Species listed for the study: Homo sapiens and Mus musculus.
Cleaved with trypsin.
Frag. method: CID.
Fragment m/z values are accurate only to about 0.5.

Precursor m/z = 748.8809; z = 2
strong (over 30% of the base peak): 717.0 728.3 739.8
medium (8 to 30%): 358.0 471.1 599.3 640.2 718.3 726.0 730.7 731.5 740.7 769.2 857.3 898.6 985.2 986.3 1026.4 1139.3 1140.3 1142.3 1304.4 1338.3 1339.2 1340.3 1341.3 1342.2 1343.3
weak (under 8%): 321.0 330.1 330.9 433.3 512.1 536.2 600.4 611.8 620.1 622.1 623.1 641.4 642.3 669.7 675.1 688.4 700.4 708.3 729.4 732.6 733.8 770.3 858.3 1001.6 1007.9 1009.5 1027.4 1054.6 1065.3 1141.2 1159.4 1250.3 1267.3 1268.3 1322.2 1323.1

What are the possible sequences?
(+229.16)-QLQEEQSSYR
Chance of being right: 99%

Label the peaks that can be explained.
a1 at 330.1 | b1 at 358.0 | b2 at 471.1 | y4 at 512.1 | b3 at 599.3 | b3 iso1 at 600.4 | y5-H2O at 622.1 | y5-NH3 at 623.1 | y5 at 640.2 | y5 iso1 at 641.4 | a4 at 700.4 | b4 at 728.3 | b4 iso1 at 729.4 | prec-H2O++ at 739.8 | y6 at 769.2 | y6 iso1 at 770.3 | b5 at 857.3 | b5 iso1 at 858.3 | b6 at 985.2 | y8-NH3 at 1009.5 | y8 at 1026.4 | y8 iso1 at 1027.4 | b7-H2O at 1054.6 | y9 at 1139.3 | y9 iso1 at 1140.3 | b8 at 1159.4